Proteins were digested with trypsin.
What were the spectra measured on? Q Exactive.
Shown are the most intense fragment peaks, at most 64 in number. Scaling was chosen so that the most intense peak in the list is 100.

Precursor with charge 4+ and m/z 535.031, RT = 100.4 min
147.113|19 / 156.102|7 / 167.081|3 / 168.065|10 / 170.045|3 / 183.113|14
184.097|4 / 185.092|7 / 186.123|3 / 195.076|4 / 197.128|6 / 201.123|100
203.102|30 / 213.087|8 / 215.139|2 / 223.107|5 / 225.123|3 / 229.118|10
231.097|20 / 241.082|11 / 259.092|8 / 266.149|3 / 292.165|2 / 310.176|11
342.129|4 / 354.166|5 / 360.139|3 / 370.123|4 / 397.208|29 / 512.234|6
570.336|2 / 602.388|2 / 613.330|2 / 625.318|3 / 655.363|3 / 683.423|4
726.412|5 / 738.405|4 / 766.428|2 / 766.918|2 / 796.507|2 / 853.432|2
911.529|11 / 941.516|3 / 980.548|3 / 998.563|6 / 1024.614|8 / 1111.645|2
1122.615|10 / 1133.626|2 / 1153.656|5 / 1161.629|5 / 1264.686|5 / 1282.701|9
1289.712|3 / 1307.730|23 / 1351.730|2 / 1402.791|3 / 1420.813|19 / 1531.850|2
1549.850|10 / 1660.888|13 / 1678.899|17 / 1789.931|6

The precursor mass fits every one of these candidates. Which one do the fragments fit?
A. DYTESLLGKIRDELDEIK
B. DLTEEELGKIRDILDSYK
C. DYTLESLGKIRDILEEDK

Best fit: B
Matched b and y fragment ions: 1 for A, 13 for B and 1 for C.

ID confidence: confident, 99%
Fragment annotation:
mz,ion
147.113,y1
310.176,y2
397.208,y3
512.234,y4
625.318,y5
738.405,y6
853.432,y7
1122.615,y9
1307.730,y11
1420.813,y12
1549.850,y13
1678.899,y14
229.118,b2
292.165,y2-18
1289.712,y11-18
1531.850,y13-18
766.428,y13-18(2+)
766.918,y13-17(2+)
1660.888,y14-18
1789.931,y15-18
201.123,a2
186.123,int GK
197.128,int LT-18
203.102,int TE-28
213.087,int TE-18
215.139,int LT
231.097,int TE
241.082,int EE-18
259.092,int EE
342.129,int TEE-18
360.139,int TEE